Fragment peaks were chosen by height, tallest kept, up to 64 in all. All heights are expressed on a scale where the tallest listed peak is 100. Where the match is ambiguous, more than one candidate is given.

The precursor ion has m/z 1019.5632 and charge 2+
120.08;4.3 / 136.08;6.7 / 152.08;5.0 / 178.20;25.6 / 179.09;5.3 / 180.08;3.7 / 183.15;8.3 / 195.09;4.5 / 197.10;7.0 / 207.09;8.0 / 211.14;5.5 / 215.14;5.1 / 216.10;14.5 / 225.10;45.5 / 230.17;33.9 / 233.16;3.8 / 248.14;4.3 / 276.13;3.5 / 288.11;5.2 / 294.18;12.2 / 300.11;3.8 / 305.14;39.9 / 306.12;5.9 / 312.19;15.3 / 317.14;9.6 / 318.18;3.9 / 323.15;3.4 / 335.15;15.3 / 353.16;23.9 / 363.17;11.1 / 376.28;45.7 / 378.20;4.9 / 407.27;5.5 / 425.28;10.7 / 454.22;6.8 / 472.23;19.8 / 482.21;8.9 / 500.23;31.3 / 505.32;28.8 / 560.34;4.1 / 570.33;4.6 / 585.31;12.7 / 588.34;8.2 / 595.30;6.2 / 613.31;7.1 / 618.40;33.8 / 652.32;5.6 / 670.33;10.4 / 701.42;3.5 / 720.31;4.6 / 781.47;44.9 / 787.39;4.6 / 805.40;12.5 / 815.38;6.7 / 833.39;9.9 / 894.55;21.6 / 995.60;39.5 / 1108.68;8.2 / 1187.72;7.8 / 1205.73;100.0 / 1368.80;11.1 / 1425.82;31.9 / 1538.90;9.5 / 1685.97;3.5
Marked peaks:
376.28 → y1 +K[TMT6plex]
505.32 → y2 +E
618.40 → y3 +L
781.47 → y4 +Y
894.55 → y5 +L
995.60 → y6 +T
1108.68 → y7 +I
1205.73 → y8 +P
1368.80 → y9 +Y
1425.82 → y10 +G
1538.90 → y11 +I
1685.97 → y12 +F
225.10 → b2 +HS
353.16 → b3 +Q
500.23 → b4 +F
613.31 → b5 +I
670.33 → b6 +G
833.39 → b7 +Y
1187.72 → y8-18
207.09 → b2-18
335.15 → b3-18
482.21 → b4-18
595.30 → b5-18
652.32 → b6-18
815.38 → b7-18
197.10 → a2
472.23 → a4
585.31 → a5
805.40 → a7
183.15 → int. PI-28
211.14 → int. PI
215.14 → int. IT
216.10 → int. SQ
248.14 → int. QF-28
276.13 → int. QF
294.18 → int. PIT-18
312.19 → int. PIT
318.18 → int. FIG
363.17 → int. SQF
378.20 → int. TLY
425.28 → int. PITL
588.34 → int. PITLY
701.42 → int. PITLYL
120.08 → imm F
136.08 → imm Y
230.17 → whole tag
Proposed sequence: HSQFIGYPITLYLEK[TMT6plex]
Chance of being right: 99%
Close rivals: none
Mods: a TMT 6/10/11-plex tag on K15
Theoretical neutral mass: 2037.1138 Da
Mass error: -1.0 ppm
Explained intensity: 84%
Cleavages seen: 13 of 14
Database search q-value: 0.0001
From protein: Heat shock protein HSP 90-beta (Hsp90ab1, P11499)
Species: Mus musculus
Neutral mass: 2037.112 Da
Residues whose order the peaks leave open: H1-S2

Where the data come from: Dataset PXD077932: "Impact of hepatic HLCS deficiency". This sample is of Mus musculus origin. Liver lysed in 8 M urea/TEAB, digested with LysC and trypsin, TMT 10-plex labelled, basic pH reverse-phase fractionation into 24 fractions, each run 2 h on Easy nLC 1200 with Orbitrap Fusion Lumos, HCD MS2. Recorded for this sample: run type: fraction series; material: liver; genotype: Hlcs floxed; time: 24 h fasted; tmt mix: eGFP-injected control and iCre-injected Hlcs liver knockout; fraction: 8. The digesting enzyme was trypsin. The instrument in this experiment was Orbitrap Fusion Lumos; ions were fragmented by HCD.